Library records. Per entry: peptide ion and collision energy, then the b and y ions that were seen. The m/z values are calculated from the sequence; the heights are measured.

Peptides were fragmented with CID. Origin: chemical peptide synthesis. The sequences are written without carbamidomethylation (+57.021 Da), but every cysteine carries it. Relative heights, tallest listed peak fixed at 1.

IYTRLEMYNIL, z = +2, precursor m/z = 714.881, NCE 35
245.186 (0.03) <y2>
277.155 (0.01) <b2>
324.197 (0.01) <b5++>
359.229 (0.04) <y3>
378.202 (0.01) <b3>
454.239 (0.04) <b7++>
522.292 (0.09) <y4>
526.284 (0.26) <y8++>
534.303 (0.02) <b4>
576.808 (0.01) <y9++>
592.792 (0.43) <b9++>
647.388 (0.03) <b5>
649.334 (1.00) <b10++>
653.333 (0.04) <y5>
658.339 (0.07) <y10++>
776.430 (0.09) <b6>
782.375 (0.01) <y6>
895.459 (0.01) <y7>
907.471 (0.10) <b7>
1051.560 (0.01) <y8>
1070.534 (0.11) <b8>
1152.608 (0.01) <y9>
1184.577 (0.14) <b9>
1297.661 (0.01) <b10>
1315.672 (0.01) <y10>

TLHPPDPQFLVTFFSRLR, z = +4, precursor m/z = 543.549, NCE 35
175.119 (0.01) <y1>
176.603 (0.01) <b3++>
177.784 (0.01) <y4+++>
215.139 (0.03) <b2>
222.656 (0.01) <y3++>
266.172 (0.01) <y4++>
275.829 (0.01) <y6+++>
288.203 (0.01) <y2>
309.512 (0.01) <y7+++>
331.169 (0.13) <b6++>
342.535 (0.01) <y8+++>
352.198 (0.08) <b3>
379.695 (0.05) <b7++>
380.229 (0.07) <y9+++>
413.240 (0.07) <y6++>
443.725 (0.28) <b8++>
444.304 (0.21) <y3>
449.251 (0.01) <b4>
463.764 (0.18) <y7++>
471.938 (0.03) <y11+++>
513.298 (0.55) <y8++>
517.259 (0.37) <b9++>
531.336 (0.03) <y4>
569.840 (0.51) <y9++>
573.801 (0.21) <b10++>
574.982 (0.04) <y14+++>
607.333 (0.18) <y15+++>
623.335 (0.04) <b11++>
628.665 (0.01) <b16+++>
643.374 (0.93) <y10++>
653.020 (0.41) <y16+++>
661.330 (1.00) <b6>
666.360 (0.01) <b17+++>
673.859 (0.01) <b12++>
678.405 (0.01) <y5>
707.404 (0.13) <y11++>
755.930 (0.10) <y12++>
758.383 (0.03) <b7>
813.444 (0.01) <y13++>
825.473 (0.02) <y6>
861.970 (0.01) <y14++>
864.443 (0.01) <b15++>
886.442 (0.12) <b8>
910.496 (0.01) <y15++>
926.521 (0.01) <y7>
942.494 (0.01) <b16++>
1025.589 (0.01) <y8>
1033.510 (0.03) <b9>
1035.568 (0.01) <y17++>
1146.594 (0.01) <b10>

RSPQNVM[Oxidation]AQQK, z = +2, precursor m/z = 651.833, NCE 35
275.171 (0.02) <y2>
474.267 (0.05) <y4>
573.782 (1.00) <y10++>
578.780 (0.11) <b10++>
583.295 (0.05) <b5>
682.363 (0.07) <b6>
962.472 (0.01) <y8>
1028.494 (0.09) <b9>
1146.557 (0.02) <y10>
1156.553 (0.08) <b10>

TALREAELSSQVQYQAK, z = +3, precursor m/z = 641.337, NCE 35
218.150 (0.10) <y2>
255.140 (0.03) <y4++>
286.164 (0.01) <b5++>
286.176 (0.01) <b3>
319.169 (0.02) <y5++>
321.682 (0.01) <b6++>
346.208 (0.15) <y3>
368.703 (0.10) <y6++>
386.203 (0.07) <b7++>
432.732 (0.12) <y7++>
442.745 (0.23) <b8++>
476.248 (0.24) <y8++>
486.261 (0.25) <b9++>
509.272 (0.77) <y4>
519.764 (0.18) <y9++>
529.777 (0.15) <b10++>
571.320 (0.09) <b5>
576.306 (0.30) <y10++>
593.807 (1.00) <b11++>
637.330 (0.01) <y5>
676.346 (0.04) <y12++>
707.370 (0.91) <b13++>
736.399 (0.80) <y6>
740.868 (0.08) <y13++>
771.400 (0.33) <b7>
788.902 (0.29) <b14++>
852.931 (0.34) <b15++>
864.457 (0.29) <y7>
875.460 (0.06) <y15++>
884.484 (0.42) <b8>
888.450 (0.93) <b16++>
951.489 (0.23) <y8>
971.516 (0.25) <b9>
1038.521 (0.19) <y9>
1058.548 (0.07) <b10>
1151.605 (0.02) <y10>
1186.606 (0.08) <b11>
1280.648 (0.01) <y11>
1285.675 (0.03) <b12>
1413.733 (0.01) <b13>
1576.797 (0.01) <b14>

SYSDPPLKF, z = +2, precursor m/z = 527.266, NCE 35
166.086 (0.16) <y1>
251.103 (0.41) <b2>
294.181 (0.24) <y2>
301.189 (0.03) <y5++>
338.135 (0.09) <b3>
358.703 (0.01) <y6++>
402.219 (0.02) <y7++>
407.265 (0.02) <y3>
444.727 (0.26) <b8++>
453.162 (0.66) <b4>
483.750 (0.06) <y8++>
504.318 (0.15) <y4>
550.214 (0.03) <b5>
601.371 (0.93) <y5>
647.267 (0.05) <b6>
716.398 (0.16) <y6>
760.351 (0.35) <b7>
803.430 (1.00) <y7>
888.446 (0.33) <b8>
966.493 (0.01) <y8>

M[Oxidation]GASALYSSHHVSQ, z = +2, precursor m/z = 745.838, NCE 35
205.064 (0.01) <b2>
234.108 (0.09) <y2>
276.101 (0.14) <b3>
333.177 (0.03) <y3>
363.133 (0.04) <b4>
391.183 (0.01) <y7++>
434.170 (0.10) <b5>
470.236 (0.18) <y4>
511.224 (0.01) <b10++>
529.257 (0.12) <y9++>
547.254 (0.18) <b6>
564.775 (0.05) <y10++>
579.753 (0.48) <b11++>
607.295 (0.16) <y5>
608.291 (0.16) <y11++>
629.288 (0.89) <b12++>
643.810 (0.07) <y12++>
672.804 (1.00) <b13++>
694.327 (0.24) <y6>
710.318 (0.19) <b7>
781.359 (0.59) <y7>
797.350 (0.04) <b8>
884.382 (0.02) <b9>
944.422 (0.95) <y8>
1021.441 (0.11) <b10>
1057.506 (0.49) <y9>
1128.543 (0.21) <y10>
1158.500 (0.18) <b11>
1215.575 (0.28) <y11>
1257.568 (0.28) <b12>
1286.612 (0.02) <y12>
1343.634 (0.02) <y13>
1344.600 (0.05) <b13>

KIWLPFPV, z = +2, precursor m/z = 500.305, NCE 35
215.139 (0.65) <y2>
242.186 (0.02) <b2>
271.178 (0.01) <b4++>
319.705 (0.01) <b5++>
362.207 (0.03) <y3>
393.239 (0.02) <b6++>
428.266 (0.18) <b3>
441.765 (0.25) <b7++>
459.260 (0.41) <y4>
541.350 (0.46) <b4>
572.344 (0.18) <y5>
638.402 (0.03) <b5>
758.424 (0.04) <y6>
785.471 (1.00) <b6>
871.508 (0.01) <y7>
882.524 (0.01) <b7>